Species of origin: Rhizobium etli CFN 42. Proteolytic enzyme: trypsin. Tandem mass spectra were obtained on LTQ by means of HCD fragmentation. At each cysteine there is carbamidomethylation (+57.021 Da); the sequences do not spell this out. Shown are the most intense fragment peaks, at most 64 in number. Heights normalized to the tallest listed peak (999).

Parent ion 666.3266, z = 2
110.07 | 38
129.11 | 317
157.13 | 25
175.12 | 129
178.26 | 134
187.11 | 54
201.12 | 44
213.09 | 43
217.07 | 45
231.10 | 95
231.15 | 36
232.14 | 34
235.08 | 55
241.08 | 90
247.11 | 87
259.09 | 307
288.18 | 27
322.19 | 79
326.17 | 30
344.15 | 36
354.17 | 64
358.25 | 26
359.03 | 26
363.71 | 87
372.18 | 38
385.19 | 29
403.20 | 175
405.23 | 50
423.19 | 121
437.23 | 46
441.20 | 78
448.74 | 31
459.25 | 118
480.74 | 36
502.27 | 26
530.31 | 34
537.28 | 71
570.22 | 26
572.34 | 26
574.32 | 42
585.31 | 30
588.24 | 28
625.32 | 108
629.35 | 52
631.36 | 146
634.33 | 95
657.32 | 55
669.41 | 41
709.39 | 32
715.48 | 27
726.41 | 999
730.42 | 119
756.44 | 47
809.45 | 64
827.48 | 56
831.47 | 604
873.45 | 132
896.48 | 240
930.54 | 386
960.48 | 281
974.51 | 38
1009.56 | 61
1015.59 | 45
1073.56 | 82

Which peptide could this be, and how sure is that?
1) EEISM(ox)PGLHFR, near certain

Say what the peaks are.
ion	m/z
immonium H	110.07
y1	175.12
internal-IS	201.12
internal-SM(ox)-18	217.07
a2	231.10
internal-SM(ox)	235.08
b2-18	241.08
b2	259.09
y2	322.19
b3-18	354.17
y6(2+)	363.71
b3	372.18
y7-64(2+)	405.23
y7(2+)	437.23
b4-18	441.20
y8-64(2+)	448.74
y3	459.25
y8(2+)	480.74
y9(2+)	537.28
y4	572.34
b5-18	588.24
y5	629.35
precursor-64(2+)	634.33
precursor-18(2+)	657.32
y6-17	709.39
y6	726.41
y7-64	809.45
y7	873.45
y8-64	896.48
y8	960.48
y9-64	1009.56
y9	1073.56

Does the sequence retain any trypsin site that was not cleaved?
Missed cleavages: none.

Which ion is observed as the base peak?
It is y6 at m/z 726.41: the last 6 residues (PGLHFR), charge 1+.